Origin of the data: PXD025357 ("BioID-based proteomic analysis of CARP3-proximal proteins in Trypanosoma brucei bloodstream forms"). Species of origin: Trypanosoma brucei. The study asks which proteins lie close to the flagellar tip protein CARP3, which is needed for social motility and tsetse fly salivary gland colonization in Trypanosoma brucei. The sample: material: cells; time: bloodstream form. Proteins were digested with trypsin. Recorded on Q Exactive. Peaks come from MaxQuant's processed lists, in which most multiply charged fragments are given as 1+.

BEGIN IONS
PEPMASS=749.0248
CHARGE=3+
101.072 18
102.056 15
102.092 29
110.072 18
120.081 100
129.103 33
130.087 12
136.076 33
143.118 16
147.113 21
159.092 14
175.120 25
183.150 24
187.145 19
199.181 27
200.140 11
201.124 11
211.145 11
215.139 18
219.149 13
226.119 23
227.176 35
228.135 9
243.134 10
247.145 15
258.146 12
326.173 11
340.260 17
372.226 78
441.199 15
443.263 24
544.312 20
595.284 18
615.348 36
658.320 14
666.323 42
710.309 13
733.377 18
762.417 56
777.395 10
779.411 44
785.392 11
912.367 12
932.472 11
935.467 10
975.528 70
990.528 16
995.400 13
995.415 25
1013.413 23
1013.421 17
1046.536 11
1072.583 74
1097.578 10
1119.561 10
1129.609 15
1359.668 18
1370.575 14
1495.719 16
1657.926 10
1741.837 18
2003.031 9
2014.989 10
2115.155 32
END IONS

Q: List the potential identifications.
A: EAGHSEVSDTLEDLFATAPQK - firm

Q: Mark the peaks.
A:
y(1) 147.113
y(3) 372.226
y(4) 443.263
y(5) 544.312
y(6) 615.348
y(7) 762.417
y(9) 990.528
y(10) 1119.561
b(7) 710.309
b(9) 912.367
b(10) 1013.413
b(13) 1370.575
y(1)-H2O 129.103
y(1)-NH3 130.087
y(2)-NH3 258.146
a(1) 102.056
immonium Q 101.072
immonium H 110.072
immonium F 120.081

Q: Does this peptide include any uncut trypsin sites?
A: Missed sites: 0.

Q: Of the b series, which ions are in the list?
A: b7, b9, b10 and b13.

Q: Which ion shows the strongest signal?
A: The peak at m/z 120.081 belongs to immonium F, i.e. the immonium ion of phenylalanine.

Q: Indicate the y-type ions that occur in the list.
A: y1, y3, y4, y5, y6, y7, y9 and y10.